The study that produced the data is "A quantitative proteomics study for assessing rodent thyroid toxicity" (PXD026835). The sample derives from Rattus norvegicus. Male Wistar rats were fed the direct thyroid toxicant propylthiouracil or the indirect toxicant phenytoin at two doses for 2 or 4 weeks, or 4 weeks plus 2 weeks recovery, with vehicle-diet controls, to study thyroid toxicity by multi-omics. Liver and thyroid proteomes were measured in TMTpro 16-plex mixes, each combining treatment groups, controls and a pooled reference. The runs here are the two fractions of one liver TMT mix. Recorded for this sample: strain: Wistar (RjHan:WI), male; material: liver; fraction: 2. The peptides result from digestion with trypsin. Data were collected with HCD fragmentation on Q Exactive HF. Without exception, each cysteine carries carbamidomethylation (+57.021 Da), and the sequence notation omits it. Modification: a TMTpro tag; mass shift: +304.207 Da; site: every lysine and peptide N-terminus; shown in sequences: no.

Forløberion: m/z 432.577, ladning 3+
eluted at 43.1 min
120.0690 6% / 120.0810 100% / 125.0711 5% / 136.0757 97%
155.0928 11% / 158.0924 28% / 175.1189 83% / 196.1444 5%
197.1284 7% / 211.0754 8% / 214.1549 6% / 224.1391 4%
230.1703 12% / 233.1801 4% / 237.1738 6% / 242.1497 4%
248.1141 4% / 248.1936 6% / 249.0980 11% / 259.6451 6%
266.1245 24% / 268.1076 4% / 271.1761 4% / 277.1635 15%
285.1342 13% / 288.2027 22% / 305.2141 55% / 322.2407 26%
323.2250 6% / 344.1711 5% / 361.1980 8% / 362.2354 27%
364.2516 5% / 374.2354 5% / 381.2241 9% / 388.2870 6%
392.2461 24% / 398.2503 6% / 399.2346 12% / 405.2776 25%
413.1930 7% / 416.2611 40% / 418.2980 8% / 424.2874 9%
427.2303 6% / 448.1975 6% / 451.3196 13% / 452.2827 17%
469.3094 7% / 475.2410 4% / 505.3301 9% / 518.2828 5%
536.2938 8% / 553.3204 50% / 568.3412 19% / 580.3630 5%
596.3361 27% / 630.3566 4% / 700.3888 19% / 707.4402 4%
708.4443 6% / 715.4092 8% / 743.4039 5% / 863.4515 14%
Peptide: QYFHQLR (0.99)
Bond coverage: 6 of 6
Source protein: Leucine-rich PPR motif-containing protein, mitochondrial (Lrpprc, Q5SGE0)
Species: Rattus norvegicus
Neutral mass: 1294.709 Da
Order not fixed by the main ion series: none
Ion assignments: y1 (175.1189); y2 (288.2027); y3 (416.2611); y4 (553.3204); y4 2+ (277.1635); y5 (700.3888); y6 (863.4515); b2 (596.3361); b3 (743.4039); y1-NH3 (158.0924); y2-NH3 (271.1761); y3-H2O (398.2503); y3-NH3 (399.2346); y4-NH3 (536.2938); a1 (405.2776); a2 (568.3412); a3 (715.4092); QL-CO internal (214.1549); QL internal (242.1497); HQ internal (266.1245); FH internal (285.1342); FHQ internal (413.1930); YFH internal (448.1975); imm. F (120.0810); imm. Y (136.0757); tag ion (305.2141)